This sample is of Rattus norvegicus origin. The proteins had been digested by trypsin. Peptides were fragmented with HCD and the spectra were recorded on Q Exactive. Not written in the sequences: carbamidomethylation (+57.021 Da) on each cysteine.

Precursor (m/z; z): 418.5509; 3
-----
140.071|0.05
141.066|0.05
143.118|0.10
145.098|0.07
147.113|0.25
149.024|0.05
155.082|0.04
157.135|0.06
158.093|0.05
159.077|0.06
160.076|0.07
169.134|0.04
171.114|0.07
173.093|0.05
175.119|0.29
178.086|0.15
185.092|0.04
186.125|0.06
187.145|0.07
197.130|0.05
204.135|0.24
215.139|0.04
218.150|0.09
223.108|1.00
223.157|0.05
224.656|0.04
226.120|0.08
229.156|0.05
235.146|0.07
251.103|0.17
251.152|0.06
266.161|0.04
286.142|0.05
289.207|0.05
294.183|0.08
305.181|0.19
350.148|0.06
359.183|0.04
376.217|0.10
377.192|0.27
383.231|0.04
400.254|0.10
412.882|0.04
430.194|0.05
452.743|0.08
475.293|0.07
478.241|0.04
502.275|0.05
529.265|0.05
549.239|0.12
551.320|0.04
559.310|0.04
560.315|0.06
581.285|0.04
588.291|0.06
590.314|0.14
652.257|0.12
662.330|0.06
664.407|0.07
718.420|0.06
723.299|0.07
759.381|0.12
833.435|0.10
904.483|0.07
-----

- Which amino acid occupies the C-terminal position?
  K, that is, lysine.

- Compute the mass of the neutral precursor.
  Computed: 1252.631 Da. Method: (m/z − 1.00728) × 3.

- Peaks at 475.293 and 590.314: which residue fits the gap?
  Peak-to-peak difference 115.021; matches aspartate (D), residue mass 115.027.

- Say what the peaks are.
  147.11 is y1 +K, 218.15 is y2 +A, 305.18 is y3 +S, 376.22 is y4 +A, 475.29 is y5 +V, 590.31 is y6 +D, 833.44 is y8 +DK, 904.48 is y9 +A, 452.74 is y9++, 502.28 is y10++ +V, 251.10 is b2 +SY, 223.11 is a2, 286.14 is VAD internal, 430.19 is ADKD internal

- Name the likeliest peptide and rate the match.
  SYVADKDVASAK
Conf.: very high, 99%